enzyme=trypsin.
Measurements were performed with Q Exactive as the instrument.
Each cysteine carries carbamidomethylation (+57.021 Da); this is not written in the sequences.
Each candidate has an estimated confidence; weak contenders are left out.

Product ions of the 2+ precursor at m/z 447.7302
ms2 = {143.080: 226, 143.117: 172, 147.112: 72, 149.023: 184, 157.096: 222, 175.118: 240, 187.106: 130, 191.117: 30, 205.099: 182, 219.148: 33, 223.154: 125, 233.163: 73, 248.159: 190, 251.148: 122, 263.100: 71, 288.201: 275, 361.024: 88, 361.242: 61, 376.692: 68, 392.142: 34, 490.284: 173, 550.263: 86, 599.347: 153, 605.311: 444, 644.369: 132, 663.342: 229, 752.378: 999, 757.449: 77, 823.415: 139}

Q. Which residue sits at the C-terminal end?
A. K, that is, lysine.

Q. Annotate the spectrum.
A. b2 (143.080) | y1 (147.112) | y2 (248.159) | internal-FD (263.100) | y3 (361.242) | y6++ (376.692) | internal-FDE (392.142) | y4 (490.284) | y5 (605.311) | y6 (752.378) | y7 (823.415)

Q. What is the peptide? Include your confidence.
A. AAFDELTK, probability 99%

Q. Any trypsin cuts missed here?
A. No missed sites.